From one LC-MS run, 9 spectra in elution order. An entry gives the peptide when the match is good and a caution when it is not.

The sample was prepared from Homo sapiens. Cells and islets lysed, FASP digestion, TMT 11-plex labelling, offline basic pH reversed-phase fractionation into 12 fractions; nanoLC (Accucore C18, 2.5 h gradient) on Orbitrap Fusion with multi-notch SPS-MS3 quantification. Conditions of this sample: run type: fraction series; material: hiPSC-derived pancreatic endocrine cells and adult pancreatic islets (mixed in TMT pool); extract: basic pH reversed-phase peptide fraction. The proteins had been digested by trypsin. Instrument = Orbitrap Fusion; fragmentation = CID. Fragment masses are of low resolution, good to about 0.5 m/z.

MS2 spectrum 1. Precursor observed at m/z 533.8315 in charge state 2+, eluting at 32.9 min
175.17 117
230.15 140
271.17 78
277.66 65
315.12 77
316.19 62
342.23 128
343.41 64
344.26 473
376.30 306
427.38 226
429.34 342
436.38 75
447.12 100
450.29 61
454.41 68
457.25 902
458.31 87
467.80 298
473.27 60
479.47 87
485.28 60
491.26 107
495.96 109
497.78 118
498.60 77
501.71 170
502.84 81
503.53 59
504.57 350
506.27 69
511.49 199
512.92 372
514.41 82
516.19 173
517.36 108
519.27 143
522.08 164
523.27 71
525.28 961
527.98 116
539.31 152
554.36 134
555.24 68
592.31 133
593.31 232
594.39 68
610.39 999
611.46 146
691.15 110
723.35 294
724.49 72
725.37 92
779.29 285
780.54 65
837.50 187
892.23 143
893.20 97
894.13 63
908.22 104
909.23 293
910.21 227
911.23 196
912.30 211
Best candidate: not identified

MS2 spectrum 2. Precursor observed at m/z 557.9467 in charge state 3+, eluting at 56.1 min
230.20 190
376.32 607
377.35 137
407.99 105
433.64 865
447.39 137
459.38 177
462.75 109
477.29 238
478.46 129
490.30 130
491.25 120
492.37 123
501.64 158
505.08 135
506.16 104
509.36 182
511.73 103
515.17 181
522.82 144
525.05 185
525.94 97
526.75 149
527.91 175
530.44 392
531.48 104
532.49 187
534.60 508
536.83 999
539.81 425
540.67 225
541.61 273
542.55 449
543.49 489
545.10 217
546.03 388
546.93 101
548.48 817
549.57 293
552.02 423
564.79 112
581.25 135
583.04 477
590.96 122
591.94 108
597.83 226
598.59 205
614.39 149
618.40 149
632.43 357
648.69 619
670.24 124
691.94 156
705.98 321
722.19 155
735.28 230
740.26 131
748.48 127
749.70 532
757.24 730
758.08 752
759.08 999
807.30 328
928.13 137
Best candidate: no confident match

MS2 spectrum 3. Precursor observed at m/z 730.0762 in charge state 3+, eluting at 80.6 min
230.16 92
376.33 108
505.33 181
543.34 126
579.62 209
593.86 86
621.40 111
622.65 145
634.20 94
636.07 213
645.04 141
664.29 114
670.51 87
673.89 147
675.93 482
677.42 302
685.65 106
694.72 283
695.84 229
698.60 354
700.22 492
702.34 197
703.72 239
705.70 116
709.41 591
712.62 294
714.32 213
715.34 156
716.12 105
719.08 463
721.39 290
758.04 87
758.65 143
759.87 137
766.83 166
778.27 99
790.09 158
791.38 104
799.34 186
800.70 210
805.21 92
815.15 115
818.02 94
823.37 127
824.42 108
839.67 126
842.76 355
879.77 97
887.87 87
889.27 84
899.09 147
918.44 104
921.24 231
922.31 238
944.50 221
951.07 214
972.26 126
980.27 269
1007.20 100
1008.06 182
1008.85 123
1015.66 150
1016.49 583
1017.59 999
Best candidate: (tmt)-ALEQEK(tmt)LQGVEC(cam)GLR (almost certain)
Explained intensity: 19% | Backbone bonds with an ion: 9 of 14 | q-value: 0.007 | Order not fixed by the main ion series: Q4-K6, G9-V10, C12-G13, L14-R15
Marked peaks:
ion	m/z
b8++	700.22
b11++	842.76
y14++	944.50
b13++	951.07
b7++	636.07
b6++	579.62
y4	505.33
y12++	823.37
b3	543.34
y8	918.44
b10++	778.27
y5	634.20
y13++	887.87

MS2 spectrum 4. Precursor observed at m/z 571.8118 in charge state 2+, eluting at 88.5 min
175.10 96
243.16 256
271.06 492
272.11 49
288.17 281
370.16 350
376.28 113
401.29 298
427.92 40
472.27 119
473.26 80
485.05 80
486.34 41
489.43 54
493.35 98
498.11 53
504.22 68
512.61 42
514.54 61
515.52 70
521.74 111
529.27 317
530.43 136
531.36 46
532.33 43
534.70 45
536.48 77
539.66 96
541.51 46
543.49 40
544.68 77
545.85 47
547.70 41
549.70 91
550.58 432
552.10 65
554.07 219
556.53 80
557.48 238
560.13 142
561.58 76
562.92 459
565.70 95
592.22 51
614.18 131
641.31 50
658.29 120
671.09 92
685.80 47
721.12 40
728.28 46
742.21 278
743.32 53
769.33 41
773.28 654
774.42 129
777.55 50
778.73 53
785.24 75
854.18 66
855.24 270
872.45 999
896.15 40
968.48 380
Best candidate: unknown

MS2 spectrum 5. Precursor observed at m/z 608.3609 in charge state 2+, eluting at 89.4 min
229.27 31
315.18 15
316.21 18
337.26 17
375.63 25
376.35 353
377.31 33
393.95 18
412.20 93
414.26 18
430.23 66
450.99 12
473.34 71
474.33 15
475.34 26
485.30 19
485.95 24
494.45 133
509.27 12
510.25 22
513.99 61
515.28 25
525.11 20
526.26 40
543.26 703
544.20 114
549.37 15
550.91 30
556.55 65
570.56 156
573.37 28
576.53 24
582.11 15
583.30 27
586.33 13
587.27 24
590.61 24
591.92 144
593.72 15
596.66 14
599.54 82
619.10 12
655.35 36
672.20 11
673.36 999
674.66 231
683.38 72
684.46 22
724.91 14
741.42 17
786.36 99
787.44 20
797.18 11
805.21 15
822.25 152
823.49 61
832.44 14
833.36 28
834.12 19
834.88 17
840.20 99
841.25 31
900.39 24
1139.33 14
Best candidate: (tmt)-EANQAPK(tmt) (less likely)
Marked peaks:
ion	m/z
y1	376.35
b6-H2O	822.25
b3 or y3	544.20
b6	840.20
y5	786.36
b2-H2O	412.20
precursor-H2O++	599.54
y2	473.34
b2	430.23
y1 isotope	377.31
b6 isotope	841.25
y5 isotope	787.44
y2 isotope	474.33

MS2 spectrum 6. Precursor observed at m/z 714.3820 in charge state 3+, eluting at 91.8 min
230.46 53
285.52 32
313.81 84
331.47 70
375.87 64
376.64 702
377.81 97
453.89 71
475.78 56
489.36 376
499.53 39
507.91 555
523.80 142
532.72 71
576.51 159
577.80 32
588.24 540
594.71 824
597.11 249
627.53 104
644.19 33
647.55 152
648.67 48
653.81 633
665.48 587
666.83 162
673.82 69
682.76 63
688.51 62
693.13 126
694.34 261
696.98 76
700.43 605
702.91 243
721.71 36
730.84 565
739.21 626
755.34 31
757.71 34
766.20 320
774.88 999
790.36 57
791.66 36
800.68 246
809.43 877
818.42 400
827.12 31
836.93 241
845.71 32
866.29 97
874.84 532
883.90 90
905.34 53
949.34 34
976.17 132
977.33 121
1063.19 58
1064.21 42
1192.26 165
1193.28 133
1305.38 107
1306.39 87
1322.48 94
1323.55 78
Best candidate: unassigned

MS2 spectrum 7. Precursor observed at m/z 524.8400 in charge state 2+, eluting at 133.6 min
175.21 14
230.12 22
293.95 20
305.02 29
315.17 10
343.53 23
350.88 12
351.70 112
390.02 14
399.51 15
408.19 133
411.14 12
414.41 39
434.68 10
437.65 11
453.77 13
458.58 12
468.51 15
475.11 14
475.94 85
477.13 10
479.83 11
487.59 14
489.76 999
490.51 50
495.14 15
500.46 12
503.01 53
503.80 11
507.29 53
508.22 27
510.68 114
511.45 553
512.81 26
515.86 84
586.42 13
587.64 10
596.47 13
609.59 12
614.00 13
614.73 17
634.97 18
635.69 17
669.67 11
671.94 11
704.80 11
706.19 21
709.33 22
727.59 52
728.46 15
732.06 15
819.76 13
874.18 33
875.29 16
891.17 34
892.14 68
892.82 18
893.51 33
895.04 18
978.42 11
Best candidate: (tmt)-LALSLFR (about even)
Marked peaks:
ion	m/z
precursor-H2O++	515.86
b5	727.59
b2	414.41
b1	343.53
b5 isotope	728.46

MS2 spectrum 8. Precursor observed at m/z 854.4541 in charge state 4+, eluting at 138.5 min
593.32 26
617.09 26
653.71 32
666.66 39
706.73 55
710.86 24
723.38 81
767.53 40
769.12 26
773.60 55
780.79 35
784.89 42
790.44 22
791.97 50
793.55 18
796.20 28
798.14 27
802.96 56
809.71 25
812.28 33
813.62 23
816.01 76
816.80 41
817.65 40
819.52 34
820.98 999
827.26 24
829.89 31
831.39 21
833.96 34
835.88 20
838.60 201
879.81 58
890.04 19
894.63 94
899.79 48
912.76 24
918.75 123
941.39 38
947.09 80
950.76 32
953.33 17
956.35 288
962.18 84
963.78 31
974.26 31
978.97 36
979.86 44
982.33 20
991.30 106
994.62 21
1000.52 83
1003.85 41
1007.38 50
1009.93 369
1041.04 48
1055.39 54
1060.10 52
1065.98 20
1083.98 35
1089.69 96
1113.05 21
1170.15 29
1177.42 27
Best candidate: none found

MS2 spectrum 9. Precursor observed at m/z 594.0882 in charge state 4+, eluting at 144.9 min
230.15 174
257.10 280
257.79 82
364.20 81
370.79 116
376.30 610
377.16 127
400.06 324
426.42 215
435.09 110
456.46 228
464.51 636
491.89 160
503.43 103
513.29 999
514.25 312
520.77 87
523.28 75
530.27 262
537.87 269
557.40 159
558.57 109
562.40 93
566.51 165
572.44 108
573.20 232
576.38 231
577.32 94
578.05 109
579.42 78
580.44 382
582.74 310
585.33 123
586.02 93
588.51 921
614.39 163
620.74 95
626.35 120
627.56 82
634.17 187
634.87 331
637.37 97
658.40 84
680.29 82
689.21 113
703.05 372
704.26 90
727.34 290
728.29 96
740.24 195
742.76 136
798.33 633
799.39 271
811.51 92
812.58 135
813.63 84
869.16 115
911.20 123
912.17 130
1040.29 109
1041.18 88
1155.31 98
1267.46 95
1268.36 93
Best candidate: no reliable match